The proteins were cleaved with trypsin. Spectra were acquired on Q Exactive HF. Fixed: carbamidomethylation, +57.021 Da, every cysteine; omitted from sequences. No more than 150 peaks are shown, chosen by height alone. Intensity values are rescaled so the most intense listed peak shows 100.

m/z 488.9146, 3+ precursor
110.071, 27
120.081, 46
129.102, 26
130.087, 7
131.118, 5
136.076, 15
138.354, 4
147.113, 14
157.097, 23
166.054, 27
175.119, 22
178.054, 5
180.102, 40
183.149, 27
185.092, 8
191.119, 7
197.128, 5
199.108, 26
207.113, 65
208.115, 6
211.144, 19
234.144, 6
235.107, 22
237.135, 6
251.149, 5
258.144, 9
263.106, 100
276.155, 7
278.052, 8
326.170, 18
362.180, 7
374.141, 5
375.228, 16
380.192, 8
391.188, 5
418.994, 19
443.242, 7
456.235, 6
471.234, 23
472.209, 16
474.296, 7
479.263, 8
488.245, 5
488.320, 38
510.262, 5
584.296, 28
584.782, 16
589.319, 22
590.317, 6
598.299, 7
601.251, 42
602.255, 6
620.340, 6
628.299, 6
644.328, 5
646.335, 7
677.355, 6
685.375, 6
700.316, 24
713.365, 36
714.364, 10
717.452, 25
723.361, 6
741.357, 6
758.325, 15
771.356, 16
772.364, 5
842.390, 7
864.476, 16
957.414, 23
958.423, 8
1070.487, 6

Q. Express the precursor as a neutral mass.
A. The neutral mass is 1463.722 Da, from (m/z − 1.00728) × 3.

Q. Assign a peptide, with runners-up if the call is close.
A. IPSPLDAAVECHR
How sure: 99%

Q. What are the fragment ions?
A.
| m/z | ion |
|---|---|
| 175.119 | y1 |
| 472.209 | y3 |
| 601.251 | y4 |
| 700.316 | y5 |
| 771.356 | y6 |
| 842.390 | y7 |
| 957.414 | y8 |
| 1070.487 | y9 |
| 211.144 | b2 |
| 864.476 | b9 |
| 183.149 | a2 |
| 326.170 | int. PLD |
| 110.071 | imm. H |
| 602.255 | y4 iso1 |
| 772.364 | y6 iso1 |
| 958.423 | y8 iso1 |

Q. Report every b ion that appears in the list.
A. b2 and b9.

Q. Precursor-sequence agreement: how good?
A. Error in ppm: +2.0 (calculated m/z 488.9136).

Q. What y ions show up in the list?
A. y1, y3, y4, y5, y6, y7, y8 and y9.